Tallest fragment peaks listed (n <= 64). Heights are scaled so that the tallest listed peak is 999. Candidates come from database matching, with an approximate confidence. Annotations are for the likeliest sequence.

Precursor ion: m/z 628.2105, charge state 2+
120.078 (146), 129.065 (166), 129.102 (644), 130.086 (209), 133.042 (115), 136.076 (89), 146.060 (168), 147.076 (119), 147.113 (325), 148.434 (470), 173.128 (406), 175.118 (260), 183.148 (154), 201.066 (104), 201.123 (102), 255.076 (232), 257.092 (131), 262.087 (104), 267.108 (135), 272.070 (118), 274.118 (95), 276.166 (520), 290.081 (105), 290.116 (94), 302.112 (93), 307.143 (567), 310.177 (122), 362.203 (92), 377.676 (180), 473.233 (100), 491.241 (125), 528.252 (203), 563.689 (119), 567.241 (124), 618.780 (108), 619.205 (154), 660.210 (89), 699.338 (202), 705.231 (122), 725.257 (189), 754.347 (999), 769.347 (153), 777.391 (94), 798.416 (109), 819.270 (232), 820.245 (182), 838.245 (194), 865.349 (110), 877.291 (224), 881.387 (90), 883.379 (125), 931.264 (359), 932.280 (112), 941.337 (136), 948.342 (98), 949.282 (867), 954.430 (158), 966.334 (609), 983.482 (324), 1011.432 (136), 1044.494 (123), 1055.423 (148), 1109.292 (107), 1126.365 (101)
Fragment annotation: 147.113 y1, 307.143 y2, 705.231 y5, 819.270 y6, 966.334 y7, 1126.365 y8, 563.689 y8(2+), 290.081 b2, 949.282 b7, 1109.292 b8, 129.102 y1-H2O, 130.086 y1-NH3, 290.116 y2-NH3, 948.342 y7-H2O, 272.070 b2-H2O, 931.264 b7-H2O, 262.087 a2, 619.205 prec-H2O(2+), 120.078 imm. F, 133.042 imm. C(cam)
Rank 1: EC[+57.0215]FNC[+57.0215]TDC[+57.0215]K and a sodium ion in place of a proton (+21.982 Da), position not fixed by the fragments (0.90)
From protein: LIM zinc-binding domain-containing protein (g.16566, A0A1B6FL25); Position in protein: 97-105; Measured neutral mass: 1254.406 Da

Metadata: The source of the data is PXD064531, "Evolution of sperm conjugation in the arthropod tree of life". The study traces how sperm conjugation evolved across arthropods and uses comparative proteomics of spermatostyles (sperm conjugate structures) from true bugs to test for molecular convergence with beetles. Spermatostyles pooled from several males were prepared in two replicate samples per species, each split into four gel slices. The digestion used trypsin. The instrument used was Orbitrap Fusion Lumos.